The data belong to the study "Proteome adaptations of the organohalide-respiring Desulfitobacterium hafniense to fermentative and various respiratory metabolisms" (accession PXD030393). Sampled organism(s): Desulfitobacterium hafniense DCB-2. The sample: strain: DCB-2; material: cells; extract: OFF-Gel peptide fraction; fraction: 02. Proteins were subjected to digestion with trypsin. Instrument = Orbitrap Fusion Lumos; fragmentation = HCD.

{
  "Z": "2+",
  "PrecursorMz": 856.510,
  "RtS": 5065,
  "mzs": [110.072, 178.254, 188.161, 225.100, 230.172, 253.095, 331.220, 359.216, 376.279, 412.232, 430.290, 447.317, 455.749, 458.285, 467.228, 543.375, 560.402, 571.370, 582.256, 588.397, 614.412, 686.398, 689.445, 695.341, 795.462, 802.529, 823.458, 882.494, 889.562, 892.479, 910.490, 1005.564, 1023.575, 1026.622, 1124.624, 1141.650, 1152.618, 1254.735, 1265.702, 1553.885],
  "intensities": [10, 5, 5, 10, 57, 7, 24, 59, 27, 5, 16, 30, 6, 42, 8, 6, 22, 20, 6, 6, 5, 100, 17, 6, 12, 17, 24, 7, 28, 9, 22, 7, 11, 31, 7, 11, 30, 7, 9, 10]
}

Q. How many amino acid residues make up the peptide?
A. 11 residues in total.

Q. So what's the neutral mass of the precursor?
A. The expression (m/z − 1.00728) × 2 evaluates to 1711.005 Da.

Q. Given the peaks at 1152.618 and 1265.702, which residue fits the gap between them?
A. The separation is 113.084, consistent with leucine or isoleucine (L/I) at residue mass 113.084.

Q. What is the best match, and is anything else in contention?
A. [TMT6plex]-EVLDHSLEIAK[TMT6plex]
Certainty: 99%

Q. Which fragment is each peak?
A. 110.072 = immonium H | 225.100 = HS internal | 230.172 = tag ion | 253.095 = DH internal | 331.220 = a1 | 359.216 = b1 | 376.279 = y1 | 412.232 = b5++ | 430.290 = a2 | 447.317 = y2 | 455.749 = b6++ | 458.285 = b2 | 467.228 = HSLE internal | 543.375 = a3 | 560.402 = y3 | 571.370 = b3 | 686.398 = b4 | 689.445 = y4 | 795.462 = a5 | 802.529 = y5 | 823.458 = b5 | 882.494 = a6 | 889.562 = y6 | 892.479 = b6-H2O | 910.490 = b6 | 1005.564 = b7-H2O | 1023.575 = b7 | 1026.622 = y7 | 1124.624 = y8-NH3 | 1141.650 = y8 | 1152.618 = b8 | 1254.735 = y9 | 1265.702 = b9

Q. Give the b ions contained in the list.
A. b1, b2, b3, b4, b5, b6, b7, b8 and b9.

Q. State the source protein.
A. UspA domain protein (Dhaf_0870, B8FX47), residues 65 to 75.